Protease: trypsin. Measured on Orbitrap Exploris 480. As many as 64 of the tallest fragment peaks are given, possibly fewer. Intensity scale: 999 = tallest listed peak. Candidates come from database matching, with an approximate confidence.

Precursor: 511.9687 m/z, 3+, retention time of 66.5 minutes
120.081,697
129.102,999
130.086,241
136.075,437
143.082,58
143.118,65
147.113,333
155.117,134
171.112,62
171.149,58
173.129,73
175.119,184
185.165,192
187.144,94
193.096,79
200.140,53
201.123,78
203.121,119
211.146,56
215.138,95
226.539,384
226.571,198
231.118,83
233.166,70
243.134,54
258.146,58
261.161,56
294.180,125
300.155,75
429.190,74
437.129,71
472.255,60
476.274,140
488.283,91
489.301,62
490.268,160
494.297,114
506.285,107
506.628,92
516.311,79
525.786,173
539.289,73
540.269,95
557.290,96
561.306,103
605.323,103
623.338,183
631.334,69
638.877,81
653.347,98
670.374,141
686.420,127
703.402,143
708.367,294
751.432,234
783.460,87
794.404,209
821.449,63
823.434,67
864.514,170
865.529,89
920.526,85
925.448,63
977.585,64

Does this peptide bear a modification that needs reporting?
No modification to report.

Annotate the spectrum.
y1 147.113, y2 294.180, y4 494.297, y5 623.338, y6 751.432, y7 864.514, y8++ 489.301, y11++ 638.877, y12++ 703.402, b2 258.146, b5 557.290, b6 670.374, b7 783.460, y1-H2O 129.102, y1-NH3 130.086, y5-H2O 605.323, b5-NH3 540.269, b6-NH3 653.347, parent-NH3+++ 506.285, internal-EGL 300.155, immonium F 120.081

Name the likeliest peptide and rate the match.
KEGLEIIKESLFK
Posterior probability: 0.99